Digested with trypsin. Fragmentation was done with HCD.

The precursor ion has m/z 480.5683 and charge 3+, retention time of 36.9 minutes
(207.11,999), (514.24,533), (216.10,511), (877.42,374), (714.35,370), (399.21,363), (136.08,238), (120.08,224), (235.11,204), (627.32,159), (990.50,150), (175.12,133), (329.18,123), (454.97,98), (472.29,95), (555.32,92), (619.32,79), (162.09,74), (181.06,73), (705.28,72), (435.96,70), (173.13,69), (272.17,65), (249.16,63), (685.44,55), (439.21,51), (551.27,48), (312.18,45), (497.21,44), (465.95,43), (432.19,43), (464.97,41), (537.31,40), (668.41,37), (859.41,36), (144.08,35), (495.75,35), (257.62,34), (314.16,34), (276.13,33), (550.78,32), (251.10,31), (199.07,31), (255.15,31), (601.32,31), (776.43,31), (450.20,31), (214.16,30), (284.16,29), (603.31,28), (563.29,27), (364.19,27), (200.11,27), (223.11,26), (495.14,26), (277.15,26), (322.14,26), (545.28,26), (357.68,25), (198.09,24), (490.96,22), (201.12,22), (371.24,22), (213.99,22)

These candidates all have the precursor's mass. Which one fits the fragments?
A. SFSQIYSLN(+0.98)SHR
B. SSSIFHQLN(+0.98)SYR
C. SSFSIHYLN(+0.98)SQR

It's A: SFSQIYSLN(+0.98)SHR. Counting the matched b and y ions gives 17 for A, 1 for B and 2 for C.

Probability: 0.99
Assigned peaks:
mz,ion
120.08,imm(F)
136.08,imm(Y)
173.13,internal SL-28
175.12,y1
198.09,internal SQ-18
200.11,y3^2
201.12,internal SL
207.11,a2
216.10,internal SQ
223.11,internal YS-28
235.11,b2
249.16,internal IY-28
251.10,internal YS
257.62,y4^2
277.15,internal IY
314.16,y5^2
322.14,b3
329.18,internal SQI
357.68,y6^2
364.19,internal IYS
399.21,y3
432.19,b4-18
439.21,y7^2
450.20,b4
495.75,y8^2
497.21,y4-17
514.24,y4
545.28,b5-18
550.78,y9-18^2
551.27,y9-17^2
563.29,b5
627.32,y5
714.35,y6
859.41,y7-18
877.42,y7
990.50,y8